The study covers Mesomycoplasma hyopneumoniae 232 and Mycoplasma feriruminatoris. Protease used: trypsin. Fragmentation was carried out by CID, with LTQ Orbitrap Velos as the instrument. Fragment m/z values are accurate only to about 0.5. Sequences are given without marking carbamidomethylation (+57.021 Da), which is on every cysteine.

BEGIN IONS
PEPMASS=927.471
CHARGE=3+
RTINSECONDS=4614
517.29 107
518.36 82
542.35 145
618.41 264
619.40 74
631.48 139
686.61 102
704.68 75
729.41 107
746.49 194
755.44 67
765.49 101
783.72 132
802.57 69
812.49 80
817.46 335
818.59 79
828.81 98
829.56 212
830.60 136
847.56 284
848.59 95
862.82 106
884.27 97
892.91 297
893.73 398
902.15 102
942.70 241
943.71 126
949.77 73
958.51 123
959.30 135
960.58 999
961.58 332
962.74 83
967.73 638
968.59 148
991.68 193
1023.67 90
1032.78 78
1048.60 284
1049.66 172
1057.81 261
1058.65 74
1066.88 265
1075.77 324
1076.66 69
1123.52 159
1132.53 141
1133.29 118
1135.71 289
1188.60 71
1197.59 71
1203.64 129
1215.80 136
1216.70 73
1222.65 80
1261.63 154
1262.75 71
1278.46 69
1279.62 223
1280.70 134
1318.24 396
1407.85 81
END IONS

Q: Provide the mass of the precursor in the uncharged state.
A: Result 2779.391 Da; calc: (m/z − 1.00728) × 3.

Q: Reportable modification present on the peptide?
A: None to report.

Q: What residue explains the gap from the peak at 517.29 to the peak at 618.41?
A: Difference 101.12, in line with threonine (T) (residue mass 101.05).

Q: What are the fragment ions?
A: y4+ 517.29; y5+ +T 618.41; y6+ +Q 746.49; y7+ +A 817.46; y9+ +SS 991.68; y10+ +G 1048.60; y11+ +S 1135.71; y12+ +S 1222.65; y13+ +G 1279.62; y14+ +Q 1407.85; y14++ 704.68; y16++ +SA 783.72; y18++ +GT 862.82; y20++ +LP 967.73; y22++ +SE 1075.77; b5+ 631.48; b7+ +SE 847.56; b8+ +L 960.58; b9+ +P 1057.81; b11+ +GT 1215.80; y6-NH3+ 729.41; y19-H2O++ 902.15; b7-H2O+ 829.56; b8-H2O+ 942.70; b23++ or y23++ 1132.53; y5+ 13C 619.40; y7+ 13C 818.59; b7-H2O+ 13C 830.60; b7+ 13C 848.59; b8-H2O+ 13C 943.71; b8+ 13C 961.58; y10+ 13C 1049.66; b9+ 13C 1058.65; b11+ 13C 1216.70; y13+ 13C 1280.70

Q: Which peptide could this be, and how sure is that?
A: LIYQLSELPGTSAQGSSGSSAQTEQIK
Reliability: 99%
Other contenders: none

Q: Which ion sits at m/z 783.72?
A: Ion y16++ is the peak at m/z 783.72: the last 16 residues (SAQGSSGSSAQTEQIK), charge 2+.

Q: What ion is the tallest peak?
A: You are looking at b8+ at m/z 960.58, which corresponds to the first 8 residues (LIYQLSEL), charge 1+.

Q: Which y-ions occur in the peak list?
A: y4, y5, y6, y7, y9, y10, y11, y12, y13, y14, y16, y18, y20 and y22.

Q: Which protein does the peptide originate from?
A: P146 adhesin like-protein, p97 paralog (p146, Q5ZZM3, Mesomycoplasma hyopneumoniae), residues 614 to 640.